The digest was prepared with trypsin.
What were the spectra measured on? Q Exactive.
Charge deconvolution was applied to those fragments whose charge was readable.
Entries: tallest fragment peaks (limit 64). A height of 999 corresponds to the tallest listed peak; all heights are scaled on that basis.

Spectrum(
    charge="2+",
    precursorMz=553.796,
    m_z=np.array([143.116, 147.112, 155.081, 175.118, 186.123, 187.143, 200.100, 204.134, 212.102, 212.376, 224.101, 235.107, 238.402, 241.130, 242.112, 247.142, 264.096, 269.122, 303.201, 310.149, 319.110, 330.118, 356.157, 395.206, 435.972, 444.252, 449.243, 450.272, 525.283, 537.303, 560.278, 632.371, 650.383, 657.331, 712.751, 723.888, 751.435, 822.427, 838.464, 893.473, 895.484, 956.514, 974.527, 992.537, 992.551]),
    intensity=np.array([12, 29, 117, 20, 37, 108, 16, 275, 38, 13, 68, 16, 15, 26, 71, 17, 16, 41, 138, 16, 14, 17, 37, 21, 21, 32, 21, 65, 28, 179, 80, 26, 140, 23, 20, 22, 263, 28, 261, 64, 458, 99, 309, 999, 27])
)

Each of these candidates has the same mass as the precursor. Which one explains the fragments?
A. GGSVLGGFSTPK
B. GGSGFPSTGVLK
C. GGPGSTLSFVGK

Select C (GGPGSTLSFVGK).

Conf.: 0.99
Fragment ions: 147.11 (y1), 155.08 (internal GP), 186.12 (y2-H2O), 204.13 (y2), 212.10 (b3), 224.10 (internal PGS-H2O), 235.11 (internal SF), 241.13 (a4), 242.11 (internal PGS), 247.14 (internal FV), 269.12 (b4), 303.20 (y3), 356.16 (b5), 450.27 (y4), 525.28 (y11++), 537.30 (y5), 632.37 (y6-H2O), 650.38 (y6), 751.44 (y7), 838.46 (y8), 895.48 (y9), 974.53 (y10-H2O), 992.54 (y10)